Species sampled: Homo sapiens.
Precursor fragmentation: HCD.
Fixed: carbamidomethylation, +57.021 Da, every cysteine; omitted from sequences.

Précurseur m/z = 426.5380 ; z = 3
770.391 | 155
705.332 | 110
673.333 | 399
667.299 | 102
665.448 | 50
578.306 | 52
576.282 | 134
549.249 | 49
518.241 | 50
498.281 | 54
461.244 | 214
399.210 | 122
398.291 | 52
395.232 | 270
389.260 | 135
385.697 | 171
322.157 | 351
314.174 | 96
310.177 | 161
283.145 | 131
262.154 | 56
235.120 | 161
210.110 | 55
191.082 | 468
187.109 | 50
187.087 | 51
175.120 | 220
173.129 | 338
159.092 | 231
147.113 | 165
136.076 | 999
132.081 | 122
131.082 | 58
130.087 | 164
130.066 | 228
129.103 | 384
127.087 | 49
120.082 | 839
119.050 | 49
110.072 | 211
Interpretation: YWTGPPHEYK
Probability: 0.99
PTMs: none
Calculated mass: 1276.5877 Da
Share of listed intensity explained: 48%
Cleavages seen: 5 of 9
From protein: Peptidylprolyl isomerase domain and WD repeat-containing protein 1 (PPWD1, Q96BP3)
Location: 249-258
Species: Homo sapiens
Neutral mass: 1276.592 Da
Fragment matches:
imm H: 110.07
y1-H2O: 129.10
y1-NH3: 130.09
imm Y: 136.08
y1: 147.11
imm W: 159.09
int. PH: 235.12
y2: 310.18
a2: 322.16
y6++: 385.70
y9-NH3++: 549.25
y4: 576.28
y5: 673.33
y6: 770.39